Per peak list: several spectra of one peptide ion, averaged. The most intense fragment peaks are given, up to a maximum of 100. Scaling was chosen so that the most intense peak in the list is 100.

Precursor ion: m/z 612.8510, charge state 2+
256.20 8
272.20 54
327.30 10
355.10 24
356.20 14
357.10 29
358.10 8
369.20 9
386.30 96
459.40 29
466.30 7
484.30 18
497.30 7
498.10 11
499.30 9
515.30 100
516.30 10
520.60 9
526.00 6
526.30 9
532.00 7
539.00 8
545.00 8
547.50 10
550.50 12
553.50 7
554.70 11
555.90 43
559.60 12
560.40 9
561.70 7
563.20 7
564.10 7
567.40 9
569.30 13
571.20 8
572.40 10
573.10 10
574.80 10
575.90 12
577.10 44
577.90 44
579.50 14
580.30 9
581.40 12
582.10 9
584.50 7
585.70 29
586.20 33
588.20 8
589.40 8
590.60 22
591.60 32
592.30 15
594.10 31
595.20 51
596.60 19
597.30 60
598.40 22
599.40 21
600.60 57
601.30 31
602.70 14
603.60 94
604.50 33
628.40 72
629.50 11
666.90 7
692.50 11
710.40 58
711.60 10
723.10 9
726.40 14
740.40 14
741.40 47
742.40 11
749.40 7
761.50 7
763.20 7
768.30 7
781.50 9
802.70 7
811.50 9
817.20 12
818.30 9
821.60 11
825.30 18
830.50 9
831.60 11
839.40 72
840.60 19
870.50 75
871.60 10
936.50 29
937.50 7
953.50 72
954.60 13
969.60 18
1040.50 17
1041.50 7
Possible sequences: {"IAAVEILENPR": "almost certain, 99%"}
Modifications: none
Formula: C54H93N15O17
Theoretical neutral mass: 1223.6874 Da
Intensity explained: 51%
Backbone bonds with an ion: 8 of 10
From protein: Protein transport protein sec1 (sec1, O94590)
Position in protein: 51-61
Residues the ladder does not order: I1-A2, P10-R11
Ions assigned: b3 (256.20); y2 (272.20); a4 (327.30); b4 (355.10); y3-17 (369.20); y3 (386.30); b5-18 (466.30); b5 (484.30); y4-18 (497.30); y4 (515.30); y4 iso1 (516.30); b6 (597.30); b6 iso1 (598.40); precursor-18(2+) (603.60); y5 (628.40); y5 iso1 (629.50); b7-18 (692.50); b7 (710.40); b7 iso1 (711.60); y6 (741.40); y6 iso1 (742.40); b8 (839.40); b8 iso1 (840.60); y7 (870.50); y7 iso1 (871.60); b9-17 (936.50); b9-17 iso1 (937.50); b9 (953.50); b9 iso1 (954.60); y8 (969.60); y9 (1040.50); y9 iso1 (1041.50)

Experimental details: The sample was sourced from Schizosaccharomyces pombe. Fragment ions were generated by CID. Expect fragment mass errors of up to 0.5 m/z.